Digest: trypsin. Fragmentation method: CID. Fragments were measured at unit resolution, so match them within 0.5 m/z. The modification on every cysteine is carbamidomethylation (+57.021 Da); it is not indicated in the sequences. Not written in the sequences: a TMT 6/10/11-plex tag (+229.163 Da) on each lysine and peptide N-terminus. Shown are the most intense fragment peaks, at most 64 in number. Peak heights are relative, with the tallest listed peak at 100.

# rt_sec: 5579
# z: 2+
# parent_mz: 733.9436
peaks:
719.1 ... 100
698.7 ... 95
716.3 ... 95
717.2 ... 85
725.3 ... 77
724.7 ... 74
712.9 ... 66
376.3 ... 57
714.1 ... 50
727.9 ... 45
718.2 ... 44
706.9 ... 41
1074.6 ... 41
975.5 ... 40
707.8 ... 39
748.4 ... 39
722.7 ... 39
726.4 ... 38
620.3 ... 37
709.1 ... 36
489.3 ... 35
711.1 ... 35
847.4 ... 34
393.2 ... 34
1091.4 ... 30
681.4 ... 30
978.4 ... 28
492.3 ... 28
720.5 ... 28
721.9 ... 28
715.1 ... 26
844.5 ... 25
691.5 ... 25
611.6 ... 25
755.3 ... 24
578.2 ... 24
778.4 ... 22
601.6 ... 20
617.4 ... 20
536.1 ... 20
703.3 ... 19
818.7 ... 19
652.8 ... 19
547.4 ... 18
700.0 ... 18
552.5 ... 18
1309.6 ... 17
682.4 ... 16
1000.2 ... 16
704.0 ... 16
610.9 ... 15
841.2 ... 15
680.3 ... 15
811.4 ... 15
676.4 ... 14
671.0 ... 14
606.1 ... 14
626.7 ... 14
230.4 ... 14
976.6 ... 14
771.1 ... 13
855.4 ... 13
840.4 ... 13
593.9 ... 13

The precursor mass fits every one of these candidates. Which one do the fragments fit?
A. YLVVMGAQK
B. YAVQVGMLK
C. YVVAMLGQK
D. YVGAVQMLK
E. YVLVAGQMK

D. Matches (b and y ions) = 5 for A, 9 for B, 6 for C, 12 for D and 7 for E.

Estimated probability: 0.99
Peaks accounted for:
ion	m/z
y1	376.3
y2	489.3
y4	748.4
y7	975.5
y8	1074.6
b1	393.2
b2	492.3
b7	978.4
b8	1091.4
y3 or b4	620.3
y5 or b6	847.4
precursor-H2O++	724.7
y7 13C	976.6